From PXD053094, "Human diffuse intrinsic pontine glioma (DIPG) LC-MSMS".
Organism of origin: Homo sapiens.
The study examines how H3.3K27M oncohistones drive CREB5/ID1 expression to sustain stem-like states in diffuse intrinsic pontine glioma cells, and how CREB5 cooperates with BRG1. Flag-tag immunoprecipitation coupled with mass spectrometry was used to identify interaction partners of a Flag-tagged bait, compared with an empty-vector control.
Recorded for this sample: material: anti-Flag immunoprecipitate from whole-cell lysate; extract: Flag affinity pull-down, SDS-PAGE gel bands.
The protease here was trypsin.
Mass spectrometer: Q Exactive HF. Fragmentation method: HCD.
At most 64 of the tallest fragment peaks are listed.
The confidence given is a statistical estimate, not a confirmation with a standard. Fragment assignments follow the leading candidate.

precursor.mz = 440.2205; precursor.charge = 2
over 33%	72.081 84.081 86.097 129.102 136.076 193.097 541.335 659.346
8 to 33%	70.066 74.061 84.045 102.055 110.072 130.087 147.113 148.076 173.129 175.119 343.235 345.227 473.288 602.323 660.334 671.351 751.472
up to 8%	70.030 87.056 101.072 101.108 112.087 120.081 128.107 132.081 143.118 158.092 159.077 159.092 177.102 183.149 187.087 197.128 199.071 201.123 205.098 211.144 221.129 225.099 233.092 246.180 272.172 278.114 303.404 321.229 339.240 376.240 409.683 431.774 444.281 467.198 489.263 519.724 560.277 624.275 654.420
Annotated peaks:
ion	m/z
a1	193.097
L/I immonium	86.097
y6	659.346
Y immonium	136.076
y1	175.119
E-H2O immonium	84.045
y4	473.288
y5	602.323
y3	345.227
E immonium	102.055
b2	278.114
Q immonium	101.072
y1-NH3	158.092
R-NH3 immonium	112.087
Peptide: [+57.0215]-YGEQGLR
How sure: good, 85%
Other possibilities: -
Chemical formula: C37H58N12O13 | Intensity explained: 37% | Backbone bonds with an ion: 5 of 6 | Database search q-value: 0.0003 | From protein: DnaJ homolog subfamily A member 2 (DNAJA2, O60884) | Protein positions: 69-75 | Taxon: Homo sapiens